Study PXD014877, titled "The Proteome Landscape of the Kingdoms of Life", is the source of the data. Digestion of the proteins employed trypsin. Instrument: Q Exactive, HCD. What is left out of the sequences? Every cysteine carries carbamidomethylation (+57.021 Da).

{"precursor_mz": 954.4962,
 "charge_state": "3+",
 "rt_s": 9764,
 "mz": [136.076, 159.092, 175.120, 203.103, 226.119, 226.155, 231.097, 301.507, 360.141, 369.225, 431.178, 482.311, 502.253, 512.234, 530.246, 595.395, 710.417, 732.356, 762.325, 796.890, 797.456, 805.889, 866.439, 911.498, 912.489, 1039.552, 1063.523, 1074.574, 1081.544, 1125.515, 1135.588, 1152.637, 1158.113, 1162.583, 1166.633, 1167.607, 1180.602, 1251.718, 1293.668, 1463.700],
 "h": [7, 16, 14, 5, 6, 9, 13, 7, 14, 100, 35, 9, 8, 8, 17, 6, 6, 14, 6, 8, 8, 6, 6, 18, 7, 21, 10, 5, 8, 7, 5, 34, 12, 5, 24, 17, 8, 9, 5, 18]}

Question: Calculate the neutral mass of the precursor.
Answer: Result 2860.467 Da; calc: (m/z − 1.00728) × 3.

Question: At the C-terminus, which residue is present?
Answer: Arginine (R).

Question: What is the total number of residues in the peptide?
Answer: It has 26 residues.

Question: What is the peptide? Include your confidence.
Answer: TEEAVPSPKPEVMNTVLQNSDLLPPR [99%]

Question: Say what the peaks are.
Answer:
175.120  y1
369.225  y3
482.311  y4
595.395  y5
710.417  y6
797.456  y7
911.498  y8
1039.552  y9
1152.637  y10
1251.718  y11
1074.574  y19^2
1166.633  y21^2
231.097  b2
360.141  b3
431.178  b4
530.246  b5
805.889  b15^2
1158.113  y21-NH3^2
512.234  b5-H2O
796.890  b15-H2O^2
203.103  a2
502.253  a5
226.155  internal PK